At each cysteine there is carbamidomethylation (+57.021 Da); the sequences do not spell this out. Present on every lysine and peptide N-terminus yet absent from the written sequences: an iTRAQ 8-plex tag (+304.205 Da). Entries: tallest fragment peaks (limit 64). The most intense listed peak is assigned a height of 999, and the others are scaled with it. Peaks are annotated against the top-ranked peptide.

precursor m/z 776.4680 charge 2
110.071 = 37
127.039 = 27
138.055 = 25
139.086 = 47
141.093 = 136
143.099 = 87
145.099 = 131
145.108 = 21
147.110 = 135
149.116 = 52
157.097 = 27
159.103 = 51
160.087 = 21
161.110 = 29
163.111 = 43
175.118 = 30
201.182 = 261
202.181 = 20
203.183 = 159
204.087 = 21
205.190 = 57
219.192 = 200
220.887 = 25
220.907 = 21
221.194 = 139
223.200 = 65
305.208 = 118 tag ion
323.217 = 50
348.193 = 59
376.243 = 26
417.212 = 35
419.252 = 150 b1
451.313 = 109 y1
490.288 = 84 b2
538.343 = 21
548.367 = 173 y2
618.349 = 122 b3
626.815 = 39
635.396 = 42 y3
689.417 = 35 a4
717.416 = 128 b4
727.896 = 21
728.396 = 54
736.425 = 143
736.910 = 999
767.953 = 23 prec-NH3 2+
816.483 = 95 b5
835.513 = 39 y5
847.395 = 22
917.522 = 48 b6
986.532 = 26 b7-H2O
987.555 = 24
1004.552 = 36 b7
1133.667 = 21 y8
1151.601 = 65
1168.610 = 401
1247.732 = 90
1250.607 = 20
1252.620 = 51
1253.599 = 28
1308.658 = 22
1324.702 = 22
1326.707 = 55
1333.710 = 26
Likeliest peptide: NAQVVTSPK (0.99)
PTMs: only the fixed ones
Calculated mass: 1550.9242 Da
Precursor mass error: -1.8 ppm
Explained intensity: 23%
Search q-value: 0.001
Organism: Penaeus vannamei
Precursor neutral mass: 1550.921 Da
Order not fixed by the main ion series: none

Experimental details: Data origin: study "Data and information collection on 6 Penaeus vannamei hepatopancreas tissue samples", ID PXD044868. organism=Penaeus vannamei. Recorded for this sample: material: hepatopancreas; treatment: white spot syndrome virus infection; time: 12 h post infection. Cleavage enzyme: trypsin. The measurements were made on Q Exactive HF.